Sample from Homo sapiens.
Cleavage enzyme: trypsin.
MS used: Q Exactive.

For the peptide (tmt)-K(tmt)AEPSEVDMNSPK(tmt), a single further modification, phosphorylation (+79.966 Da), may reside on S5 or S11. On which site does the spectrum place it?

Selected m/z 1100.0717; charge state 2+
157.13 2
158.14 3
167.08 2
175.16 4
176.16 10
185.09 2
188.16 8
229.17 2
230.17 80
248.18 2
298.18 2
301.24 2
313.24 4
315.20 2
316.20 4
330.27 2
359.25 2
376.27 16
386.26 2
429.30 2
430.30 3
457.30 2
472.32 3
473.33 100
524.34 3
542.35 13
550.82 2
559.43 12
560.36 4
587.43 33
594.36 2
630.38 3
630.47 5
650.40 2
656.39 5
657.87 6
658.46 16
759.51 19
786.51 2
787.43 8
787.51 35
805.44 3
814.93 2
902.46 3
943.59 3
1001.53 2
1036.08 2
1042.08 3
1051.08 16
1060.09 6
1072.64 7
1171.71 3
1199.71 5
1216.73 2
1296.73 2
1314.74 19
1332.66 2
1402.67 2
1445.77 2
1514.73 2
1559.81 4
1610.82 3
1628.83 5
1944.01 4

The assignment to S11 agrees with b8++ at 657.87, b7 at 1199.71 and b8 at 1314.74, while the assignment to S5 does not. Site = S11; peptide = (tmt)-K(tmt)AEPSEVDMNS(ph)PK(tmt).

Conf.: confident
Fragment matches:
473.33 → y2
230.17 → tag ion
787.51 → b3
587.43 → b1
759.51 → a3
1314.74 → b8
376.27 → y1
658.46 → b2
1051.08 → parent-H3PO4++
542.35 → y3-H3PO4
559.43 → a1
787.43 → y5-H3PO4
657.87 → b8++
630.47 → a2
656.39 → y4-H3PO4
1628.83 → b11-H3PO4
1199.71 → b7
1559.81 → b10
1171.71 → a7
902.46 → y6-H3PO4
1445.77 → b9
359.25 → y1-NH3
550.82 → b6++
167.08 → int PS-H2O
185.09 → int PS
1514.73 → y12-H3PO4
814.93 → b11-H3PO4++
1001.53 → y7-H3PO4
1296.73 → b8-H2O